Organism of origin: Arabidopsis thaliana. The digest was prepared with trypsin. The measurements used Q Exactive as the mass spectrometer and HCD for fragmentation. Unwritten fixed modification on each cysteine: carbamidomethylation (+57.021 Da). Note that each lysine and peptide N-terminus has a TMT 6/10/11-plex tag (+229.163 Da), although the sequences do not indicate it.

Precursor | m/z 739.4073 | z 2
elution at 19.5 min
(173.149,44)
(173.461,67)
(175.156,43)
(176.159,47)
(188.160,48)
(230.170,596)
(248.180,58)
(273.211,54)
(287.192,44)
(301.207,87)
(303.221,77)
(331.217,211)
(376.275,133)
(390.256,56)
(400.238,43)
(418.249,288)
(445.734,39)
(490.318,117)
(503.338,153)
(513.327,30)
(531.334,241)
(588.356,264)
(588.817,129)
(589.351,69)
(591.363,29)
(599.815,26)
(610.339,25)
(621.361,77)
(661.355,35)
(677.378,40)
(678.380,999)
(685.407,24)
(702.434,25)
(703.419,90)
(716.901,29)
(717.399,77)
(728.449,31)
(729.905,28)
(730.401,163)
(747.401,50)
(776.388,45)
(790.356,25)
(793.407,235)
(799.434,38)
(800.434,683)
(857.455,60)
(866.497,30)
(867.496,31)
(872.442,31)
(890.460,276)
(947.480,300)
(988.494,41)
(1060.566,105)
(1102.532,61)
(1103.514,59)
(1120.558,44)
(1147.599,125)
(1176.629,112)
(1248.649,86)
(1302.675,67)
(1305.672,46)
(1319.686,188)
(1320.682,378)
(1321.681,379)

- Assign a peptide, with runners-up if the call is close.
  {"TSLGPN[Deamidated]GMNK": "99%"}

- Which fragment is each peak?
  678.380 is y4+, 800.434 is b6+, 230.170 is whole tag, 947.480 is y7+, 418.249 is b2+, 890.460 is y6+, 588.356 is b4+, 531.334 is b3+, 793.407 is y5+, 331.217 is b1+, 730.401 is precursor-H2O++, 503.338 is a3+, 376.275 is y1+, 1147.599 is y9+, 490.318 is y2+, 1060.566 is y8+, 303.221 is a1+, 621.361 is y3+, 1102.532 is b9+, 857.455 is b7+, 390.256 is a2+, 400.238 is b2-H2O+, 988.494 is b8+, 445.734 is y6++, 661.355 is y4-NH3+, 513.327 is b3-H2O+, 685.407 is b5+